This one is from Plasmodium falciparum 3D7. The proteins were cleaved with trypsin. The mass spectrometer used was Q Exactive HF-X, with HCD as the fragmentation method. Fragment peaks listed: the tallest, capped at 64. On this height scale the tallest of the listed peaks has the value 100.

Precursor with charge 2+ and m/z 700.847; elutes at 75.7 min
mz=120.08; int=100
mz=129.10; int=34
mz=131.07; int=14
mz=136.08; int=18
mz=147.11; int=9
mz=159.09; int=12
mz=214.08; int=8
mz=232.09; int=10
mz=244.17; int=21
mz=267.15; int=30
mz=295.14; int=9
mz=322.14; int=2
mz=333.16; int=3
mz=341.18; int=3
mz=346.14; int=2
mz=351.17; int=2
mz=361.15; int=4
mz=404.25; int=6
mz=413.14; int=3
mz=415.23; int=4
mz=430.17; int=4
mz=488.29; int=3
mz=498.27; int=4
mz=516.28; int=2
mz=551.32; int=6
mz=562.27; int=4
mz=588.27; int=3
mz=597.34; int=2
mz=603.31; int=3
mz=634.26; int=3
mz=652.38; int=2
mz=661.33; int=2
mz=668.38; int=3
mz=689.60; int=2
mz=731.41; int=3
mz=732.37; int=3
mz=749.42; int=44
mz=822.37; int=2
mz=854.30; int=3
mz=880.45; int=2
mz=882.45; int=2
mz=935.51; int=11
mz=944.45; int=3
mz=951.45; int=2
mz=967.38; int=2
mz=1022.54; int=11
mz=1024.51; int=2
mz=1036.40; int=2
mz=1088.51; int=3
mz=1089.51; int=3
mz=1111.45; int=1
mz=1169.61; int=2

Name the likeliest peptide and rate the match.
SGSFSWPTFGISK, 99%

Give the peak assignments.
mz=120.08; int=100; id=imm. F
mz=129.10; int=34; id=y1-H2O
mz=131.07; int=14; id=n/a
mz=136.08; int=18; id=n/a
mz=147.11; int=9; id=y1
mz=159.09; int=12; id=imm. W
mz=214.08; int=8; id=b3-H2O
mz=232.09; int=10; id=b3
mz=244.17; int=21; id=n/a
mz=267.15; int=30; id=n/a
mz=295.14; int=9; id=n/a
mz=322.14; int=2; id=int SFS
mz=333.16; int=3; id=n/a
mz=341.18; int=3; id=n/a
mz=346.14; int=2; id=n/a
mz=351.17; int=2; id=n/a
mz=361.15; int=4; id=b4-H2O
mz=404.25; int=6; id=y4
mz=413.14; int=3; id=n/a
mz=415.23; int=4; id=n/a
mz=430.17; int=4; id=n/a
mz=488.29; int=3; id=n/a
mz=498.27; int=4; id=n/a
mz=516.28; int=2; id=int PTFGI
mz=551.32; int=6; id=y5
mz=562.27; int=4; id=n/a
mz=588.27; int=3; id=n/a
mz=597.34; int=2; id=n/a
mz=603.31; int=3; id=int PTFGIS
mz=634.26; int=3; id=b6-H2O
mz=652.38; int=2; id=n/a
mz=661.33; int=2; id=n/a
mz=668.38; int=3; id=n/a
mz=689.60; int=2; id=n/a
mz=731.41; int=3; id=y7-H2O
mz=732.37; int=3; id=n/a
mz=749.42; int=44; id=y7
mz=822.37; int=2; id=n/a
mz=854.30; int=3; id=n/a
mz=880.45; int=2; id=n/a
mz=882.45; int=2; id=n/a
mz=935.51; int=11; id=y8
mz=944.45; int=3; id=n/a
mz=951.45; int=2; id=n/a
mz=967.38; int=2; id=n/a
mz=1022.54; int=11; id=y9
mz=1024.51; int=2; id=n/a
mz=1036.40; int=2; id=n/a
mz=1088.51; int=3; id=n/a
mz=1089.51; int=3; id=n/a
mz=1111.45; int=1; id=n/a
mz=1169.61; int=2; id=y10

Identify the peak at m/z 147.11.
The ion y1 accounts for m/z 147.11: the last residue (K), charge 1+.

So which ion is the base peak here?
The peak at m/z 120.08 is the ion imm. F, which here means the immonium ion of phenylalanine.

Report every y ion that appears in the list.
y1, y4, y5, y7, y8, y9 and y10.

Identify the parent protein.
40S ribosomal protein S8 (PF3D7_1408600, Q8IM10), residues 62 to 74.